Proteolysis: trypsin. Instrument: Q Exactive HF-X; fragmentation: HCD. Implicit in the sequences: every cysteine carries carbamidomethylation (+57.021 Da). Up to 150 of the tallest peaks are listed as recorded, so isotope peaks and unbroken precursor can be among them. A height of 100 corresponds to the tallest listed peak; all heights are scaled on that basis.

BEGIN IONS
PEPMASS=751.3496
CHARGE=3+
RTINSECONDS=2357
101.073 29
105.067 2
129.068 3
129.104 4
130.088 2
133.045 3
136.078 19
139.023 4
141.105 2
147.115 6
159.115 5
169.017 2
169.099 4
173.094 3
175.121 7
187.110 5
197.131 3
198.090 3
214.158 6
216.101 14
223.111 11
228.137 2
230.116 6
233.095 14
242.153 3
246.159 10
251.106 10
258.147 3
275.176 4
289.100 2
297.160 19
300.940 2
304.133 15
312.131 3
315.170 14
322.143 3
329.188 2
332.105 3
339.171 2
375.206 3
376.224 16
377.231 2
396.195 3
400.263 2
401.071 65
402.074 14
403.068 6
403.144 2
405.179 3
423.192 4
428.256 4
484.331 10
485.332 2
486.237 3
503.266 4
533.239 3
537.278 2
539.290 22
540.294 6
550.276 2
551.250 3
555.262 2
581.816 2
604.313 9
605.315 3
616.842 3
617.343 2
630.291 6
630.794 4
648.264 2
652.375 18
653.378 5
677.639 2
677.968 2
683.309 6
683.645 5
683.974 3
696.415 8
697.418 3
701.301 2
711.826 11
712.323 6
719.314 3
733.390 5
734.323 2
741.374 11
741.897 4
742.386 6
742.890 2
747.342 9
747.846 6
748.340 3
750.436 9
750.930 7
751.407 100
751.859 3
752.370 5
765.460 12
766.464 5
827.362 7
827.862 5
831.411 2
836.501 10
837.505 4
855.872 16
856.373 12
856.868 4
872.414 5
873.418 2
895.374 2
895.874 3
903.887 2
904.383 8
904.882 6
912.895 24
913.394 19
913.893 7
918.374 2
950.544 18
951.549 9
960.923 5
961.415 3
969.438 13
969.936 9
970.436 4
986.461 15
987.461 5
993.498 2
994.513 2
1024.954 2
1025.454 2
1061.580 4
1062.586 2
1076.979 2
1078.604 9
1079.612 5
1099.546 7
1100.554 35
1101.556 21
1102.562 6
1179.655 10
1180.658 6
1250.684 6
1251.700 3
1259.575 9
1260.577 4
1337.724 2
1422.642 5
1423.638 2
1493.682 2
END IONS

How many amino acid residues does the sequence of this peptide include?
Peptide length = 19 residues.

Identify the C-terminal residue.
Arginine (R)

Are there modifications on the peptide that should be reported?
No modification to report.

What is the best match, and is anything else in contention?
VSQINGCAYCINMHTQEAR [0.99]

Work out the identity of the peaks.
101.073: Imm-Q
133.045: Imm-C(cam)
136.078: Imm-Y
159.115: a2
169.099: b2-H2O
175.121: y1
187.110: b2
246.159: y2
289.100: int GCA
297.160: b3-H2O
315.170: b3
329.188: int SQI
332.105: int NGC
375.206: y3
400.263: a4
403.144: int NGCA
428.256: b4
486.237: y4-NH3
503.266: y4
550.276: y9²⁺
604.313: y5
605.315: y5 M+1
630.291: y10²⁺
630.794: y10²⁺ M+1
711.826: y11²⁺
712.323: y11²⁺ M+1
741.374: y6
747.342: y12²⁺
747.846: y12²⁺ M+1
827.362: y13²⁺
827.862: y13²⁺ M+1
855.872: y14²⁺
856.373: y14²⁺ M+1
856.868: y14²⁺ M+2
872.414: y7
873.418: y7 M+1
903.887: y15-H2O²⁺
904.383: y15-NH3²⁺
904.882: y15-NH3²⁺ M+1
912.895: y15²⁺
913.394: y15²⁺ M+1
913.893: y15²⁺ M+2
960.923: y16-NH3²⁺
969.438: y16²⁺
969.936: y16²⁺ M+1
970.436: y16²⁺ M+2
986.461: y8
987.461: y8 M+1
1024.954: y17-NH3²⁺
1025.454: y17-NH3²⁺ M+1
1076.979: y18²⁺
1099.546: y9
1259.575: y10
1260.577: y10 M+1
1422.642: y11
1423.638: y11 M+1
1493.682: y12
Another precursor seems to contribute: YSATQNAIIYTQK/2 at m/z 750.90, with y1 147.115, b2 251.106, y2 275.176, b3 322.143, y3 376.224, b4 423.192, y4 539.290, b5 551.250, y5 652.375, y6 765.460, y7 836.501, y8 950.544, y9 1078.604, y10 1179.655, y11 1250.684, y12 1337.724